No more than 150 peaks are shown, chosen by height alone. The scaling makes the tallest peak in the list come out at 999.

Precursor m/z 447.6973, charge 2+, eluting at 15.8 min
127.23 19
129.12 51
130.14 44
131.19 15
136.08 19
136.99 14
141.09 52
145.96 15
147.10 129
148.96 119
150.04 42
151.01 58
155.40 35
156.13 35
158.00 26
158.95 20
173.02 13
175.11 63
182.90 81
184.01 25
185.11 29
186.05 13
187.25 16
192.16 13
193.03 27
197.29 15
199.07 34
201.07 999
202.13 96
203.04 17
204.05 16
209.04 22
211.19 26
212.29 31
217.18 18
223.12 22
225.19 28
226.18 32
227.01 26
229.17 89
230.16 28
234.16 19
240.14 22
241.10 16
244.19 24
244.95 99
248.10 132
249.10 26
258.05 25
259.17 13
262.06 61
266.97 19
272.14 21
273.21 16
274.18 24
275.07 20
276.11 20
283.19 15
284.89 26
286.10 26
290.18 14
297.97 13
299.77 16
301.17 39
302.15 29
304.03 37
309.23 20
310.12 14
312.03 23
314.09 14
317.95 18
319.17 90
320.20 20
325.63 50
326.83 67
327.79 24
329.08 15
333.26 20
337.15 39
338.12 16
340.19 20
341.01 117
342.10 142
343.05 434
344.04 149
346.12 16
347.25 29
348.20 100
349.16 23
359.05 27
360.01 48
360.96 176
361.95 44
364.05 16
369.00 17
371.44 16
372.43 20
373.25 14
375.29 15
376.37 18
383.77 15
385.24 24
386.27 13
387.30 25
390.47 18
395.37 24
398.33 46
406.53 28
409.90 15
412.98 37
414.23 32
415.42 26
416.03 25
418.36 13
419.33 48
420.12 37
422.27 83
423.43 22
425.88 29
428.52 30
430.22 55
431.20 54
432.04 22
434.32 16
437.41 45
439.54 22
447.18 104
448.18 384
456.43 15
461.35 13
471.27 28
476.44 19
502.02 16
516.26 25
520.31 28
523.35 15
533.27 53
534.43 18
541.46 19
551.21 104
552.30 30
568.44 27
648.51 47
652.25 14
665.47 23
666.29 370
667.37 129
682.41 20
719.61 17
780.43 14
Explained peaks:
y1	147.10
y2	248.10
y3	319.17
y4	422.27
y5	551.21
y6	666.29
b2	229.17
y1-18	129.12
y3-18	301.17
a2	201.07
y4 iso1	423.43
y5 iso1	552.30
y6 iso1	667.37
Peptide matches:
  DLDECATK (confidence 98%)
Formula: C35H59N9O16S
Calculated mass: 893.3800 Da
Explained intensity: 30%
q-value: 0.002
From protein: Fibrillin-1 (Fbn1, Q61554)
Residues: 2487-2494
Taxon: Mus musculus
Measured neutral mass: 893.380 Da

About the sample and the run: The sample derives from Mus musculus. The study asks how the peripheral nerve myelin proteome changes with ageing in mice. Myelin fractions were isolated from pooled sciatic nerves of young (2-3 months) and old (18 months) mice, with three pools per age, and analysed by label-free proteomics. The sample: strain: C57BL/6J; material: sciatic nerve myelin fraction (pooled nerves); extract: myelin isolated by sucrose gradient ultracentrifugation. Proteins were proteolysed with trypsin. For these measurements the instrument was Orbitrap Fusion Lumos and fragmentation was done by HCD. MS2 resolution: low (0.5 m/z tolerance).